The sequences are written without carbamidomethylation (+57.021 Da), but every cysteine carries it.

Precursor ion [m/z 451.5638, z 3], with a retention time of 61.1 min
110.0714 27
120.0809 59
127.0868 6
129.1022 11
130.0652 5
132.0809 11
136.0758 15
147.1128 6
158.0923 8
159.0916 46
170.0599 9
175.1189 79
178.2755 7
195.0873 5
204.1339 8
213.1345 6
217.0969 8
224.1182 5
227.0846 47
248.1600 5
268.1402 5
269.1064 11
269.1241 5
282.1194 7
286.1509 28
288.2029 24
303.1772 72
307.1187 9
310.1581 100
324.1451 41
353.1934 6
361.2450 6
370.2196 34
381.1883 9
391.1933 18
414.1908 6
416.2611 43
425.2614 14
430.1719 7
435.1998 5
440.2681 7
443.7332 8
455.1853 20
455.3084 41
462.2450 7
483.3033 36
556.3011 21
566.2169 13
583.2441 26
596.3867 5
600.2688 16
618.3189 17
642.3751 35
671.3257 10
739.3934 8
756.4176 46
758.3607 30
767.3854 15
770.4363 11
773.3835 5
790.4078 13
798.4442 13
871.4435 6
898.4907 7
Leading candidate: WHMQK[Biotin]IQR
Probability correct: 0.90
Also possible: none close
Formula: C60H93N19O13S2; Explained intensity: 34%; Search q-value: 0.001; Species: Mus musculus; Measured neutral mass: 1351.670 Da; Order not shown by the fragments: W1-H2
Peak annotations:
- y1, 175.12
- y2, 303.18
- imm(W), 159.09
- y3, 416.26
- b2, 324.15
- y2-17, 286.15
- imm(H), 110.07
- b4, 583.24
- b3, 455.19
- b4-17, 566.22
- y4, 770.44
- y1-17, 158.09
- y5, 898.49

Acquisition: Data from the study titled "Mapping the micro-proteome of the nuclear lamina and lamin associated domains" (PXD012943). This sample is of Mus musculus origin. The proteins had been digested by trypsin. Peptides were fragmented with HCD and the spectra were recorded on LTQ Orbitrap.